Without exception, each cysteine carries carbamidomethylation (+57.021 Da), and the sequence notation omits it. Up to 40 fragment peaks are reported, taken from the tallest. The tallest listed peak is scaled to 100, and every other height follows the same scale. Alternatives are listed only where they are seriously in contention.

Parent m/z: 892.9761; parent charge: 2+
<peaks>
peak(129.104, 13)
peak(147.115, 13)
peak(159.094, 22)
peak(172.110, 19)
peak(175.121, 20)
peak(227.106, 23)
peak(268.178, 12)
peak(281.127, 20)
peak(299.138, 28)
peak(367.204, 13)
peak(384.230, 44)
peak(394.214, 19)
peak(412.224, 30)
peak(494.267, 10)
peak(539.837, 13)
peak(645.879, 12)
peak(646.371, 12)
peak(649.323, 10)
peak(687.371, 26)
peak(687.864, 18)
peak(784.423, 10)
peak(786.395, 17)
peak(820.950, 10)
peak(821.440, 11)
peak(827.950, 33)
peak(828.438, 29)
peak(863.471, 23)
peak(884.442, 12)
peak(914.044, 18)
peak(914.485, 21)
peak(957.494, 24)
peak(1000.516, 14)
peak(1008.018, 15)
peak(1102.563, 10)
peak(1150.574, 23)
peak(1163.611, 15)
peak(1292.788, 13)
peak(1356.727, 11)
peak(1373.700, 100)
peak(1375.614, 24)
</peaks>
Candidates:
#1 SGPGLPLYTLHSSVNDK: 0.90
Calculated mass: 1783.9105 Da; Intensity explained: 28%; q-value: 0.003; Peptide ends: one end was not made by the enzyme; Residues whose order the peaks leave open: S1-G2, P3-G4, P6-Y8, T9-H11, S12-D16
Labelled peaks: y1 147.115, y6 649.323, y9 1000.516, y12^2 687.371, y15^2 820.950, b4 299.138, b5 412.224, y1-H2O 129.104, b4-H2O 281.127, b5-H2O 394.214, a5 384.230

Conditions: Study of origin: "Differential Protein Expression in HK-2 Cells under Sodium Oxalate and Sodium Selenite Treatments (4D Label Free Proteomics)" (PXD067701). The sample was sourced from Homo sapiens. Conditions of this sample: strain: HK-2; material: cells. Proteins were cut into peptides with trypsin. Measured on Q Exactive (HCD).